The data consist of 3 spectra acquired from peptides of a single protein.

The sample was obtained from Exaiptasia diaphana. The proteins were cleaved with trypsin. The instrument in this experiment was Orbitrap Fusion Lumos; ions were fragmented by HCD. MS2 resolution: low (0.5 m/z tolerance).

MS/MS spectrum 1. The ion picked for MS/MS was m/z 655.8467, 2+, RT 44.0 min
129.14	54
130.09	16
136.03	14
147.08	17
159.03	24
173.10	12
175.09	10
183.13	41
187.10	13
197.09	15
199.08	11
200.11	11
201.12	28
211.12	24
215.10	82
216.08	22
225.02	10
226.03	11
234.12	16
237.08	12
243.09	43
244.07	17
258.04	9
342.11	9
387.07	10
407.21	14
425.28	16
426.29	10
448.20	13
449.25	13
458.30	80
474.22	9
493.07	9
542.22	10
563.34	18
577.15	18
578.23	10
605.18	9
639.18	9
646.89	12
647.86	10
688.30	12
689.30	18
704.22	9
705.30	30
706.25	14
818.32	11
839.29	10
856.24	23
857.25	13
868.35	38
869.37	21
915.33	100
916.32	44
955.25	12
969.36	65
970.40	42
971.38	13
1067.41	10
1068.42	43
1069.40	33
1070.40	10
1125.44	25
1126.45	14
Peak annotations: 136.03 -> imm. Y; 147.08 -> y1; 215.10 -> a2; 225.02 -> b2-H2O; 234.12 -> y2; 243.09 -> b2; 342.11 -> b3; 448.20 -> y4; 577.15 -> y5; 646.89 -> precursor-H2O(2+); 688.30 -> y6-NH3; 705.30 -> y6; 706.25 -> y6+i; 868.35 -> y7; 869.37 -> y7+i; 969.36 -> y8; 970.40 -> y8+i; 1068.42 -> y9; 1069.40 -> y9+i
Potential peptides:
  EIVTYQETISK, secure

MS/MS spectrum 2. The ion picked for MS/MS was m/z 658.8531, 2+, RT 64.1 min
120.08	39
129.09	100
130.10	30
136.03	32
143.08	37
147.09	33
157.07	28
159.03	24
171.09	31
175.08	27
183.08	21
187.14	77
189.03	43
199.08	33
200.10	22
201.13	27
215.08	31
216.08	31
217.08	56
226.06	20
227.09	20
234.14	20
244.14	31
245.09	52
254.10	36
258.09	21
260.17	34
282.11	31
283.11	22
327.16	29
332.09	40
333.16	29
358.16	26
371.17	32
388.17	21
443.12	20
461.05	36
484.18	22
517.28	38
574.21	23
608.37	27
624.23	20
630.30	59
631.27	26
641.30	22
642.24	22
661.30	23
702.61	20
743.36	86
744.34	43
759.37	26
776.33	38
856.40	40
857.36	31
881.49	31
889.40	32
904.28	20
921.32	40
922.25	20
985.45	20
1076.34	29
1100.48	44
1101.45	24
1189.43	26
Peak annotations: 129.09 -> y1-H2O; 147.09 -> y1; 189.03 -> a2; 199.08 -> b2-H2O; 217.08 -> b2; 260.17 -> y2; 332.09 -> b3; 388.17 -> y3; 443.12 -> b4-H2O; 461.05 -> b4; 517.28 -> y4; 574.21 -> b5; 630.30 -> y5; 631.27 -> y5+i; 743.36 -> y6; 744.34 -> y6+i; 856.40 -> y7; 985.45 -> y8; 1100.48 -> y9; 1101.45 -> y9+i
Potential peptides:
  SEDEIIIEQLK, secure

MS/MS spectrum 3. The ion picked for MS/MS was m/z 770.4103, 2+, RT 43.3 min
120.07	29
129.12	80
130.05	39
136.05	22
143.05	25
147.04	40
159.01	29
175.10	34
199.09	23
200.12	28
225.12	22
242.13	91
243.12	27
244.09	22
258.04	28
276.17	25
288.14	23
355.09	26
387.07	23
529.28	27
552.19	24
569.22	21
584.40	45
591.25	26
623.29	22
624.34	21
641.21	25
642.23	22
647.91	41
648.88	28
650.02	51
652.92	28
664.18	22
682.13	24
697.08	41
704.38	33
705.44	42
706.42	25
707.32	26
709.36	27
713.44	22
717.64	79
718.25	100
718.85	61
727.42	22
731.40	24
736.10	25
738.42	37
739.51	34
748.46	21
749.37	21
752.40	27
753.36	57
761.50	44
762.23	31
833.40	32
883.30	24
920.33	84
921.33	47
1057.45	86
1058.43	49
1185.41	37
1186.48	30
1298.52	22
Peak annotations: 175.10 -> y1; 225.12 -> b2-NH3; 242.13 -> b2; 288.14 -> y2; 355.09 -> b3; 529.28 -> y9(2+); 591.25 -> y5; 650.02 -> y11(2+); 704.38 -> y6; 707.32 -> b6; 761.50 -> precursor-H2O(2+); 833.40 -> y7; 920.33 -> y8; 921.33 -> y8+i; 1057.45 -> y9; 1058.43 -> y9+i; 1185.41 -> y10; 1186.48 -> y10+i; 1298.52 -> y11
Potential peptides:
  LQIQHSELESSIR, secure

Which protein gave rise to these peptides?
Uncharacterized protein (A0A913WWD4).